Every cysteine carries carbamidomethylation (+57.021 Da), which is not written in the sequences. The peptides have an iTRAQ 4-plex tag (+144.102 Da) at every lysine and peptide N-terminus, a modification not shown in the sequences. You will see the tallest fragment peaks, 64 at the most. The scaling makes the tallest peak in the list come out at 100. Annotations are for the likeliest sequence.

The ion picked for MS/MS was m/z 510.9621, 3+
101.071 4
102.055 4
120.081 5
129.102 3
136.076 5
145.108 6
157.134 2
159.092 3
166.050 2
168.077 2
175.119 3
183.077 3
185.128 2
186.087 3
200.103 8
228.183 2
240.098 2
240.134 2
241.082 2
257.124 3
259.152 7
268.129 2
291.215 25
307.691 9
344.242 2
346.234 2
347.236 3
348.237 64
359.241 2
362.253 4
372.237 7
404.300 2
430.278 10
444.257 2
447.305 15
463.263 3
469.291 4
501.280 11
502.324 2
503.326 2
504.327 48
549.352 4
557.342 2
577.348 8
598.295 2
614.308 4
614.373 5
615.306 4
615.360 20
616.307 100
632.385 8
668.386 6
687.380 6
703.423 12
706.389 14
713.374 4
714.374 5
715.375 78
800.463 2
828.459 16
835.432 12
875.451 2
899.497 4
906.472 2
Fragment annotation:
  616.31 b4
  715.38 b5
  348.24 y2
  504.33 y4
  291.22 y1
  615.36 y5-NH3
  828.46 b6
  447.31 y3
  703.42 y6
  501.28 b3
  430.28 y3-NH3
  200.10 internal AQ
  632.39 y5
  259.15 b1
  372.24 b2
  687.38 a5
  145.11 cleaved tag
  101.07 immonium Q
  102.06 immonium E
  899.50 b7
  257.12 internal AQG
  186.09 internal QG
  344.24 a2
  800.46 a6
  185.13 internal IA
  598.30 b4-H2O
  157.13 internal IA-CO
Matches:
1) NIEDVIAQGVGK, 99%
PTMs: only the fixed ones | Calculated mass: 1529.8657 Da | Share of listed intensity explained: 77% | Bond coverage: 11 of 11 | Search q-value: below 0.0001 | Measured neutral mass: 1529.864 Da | Residues the ladder does not order: none

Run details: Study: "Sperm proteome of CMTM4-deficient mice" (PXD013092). Species: Mus musculus. Recorded for this sample: material: sperm; itraq mix: Cmtm4 knockout and wild type. The digest was prepared with trypsin. MS/MS acquired on Q Exactive.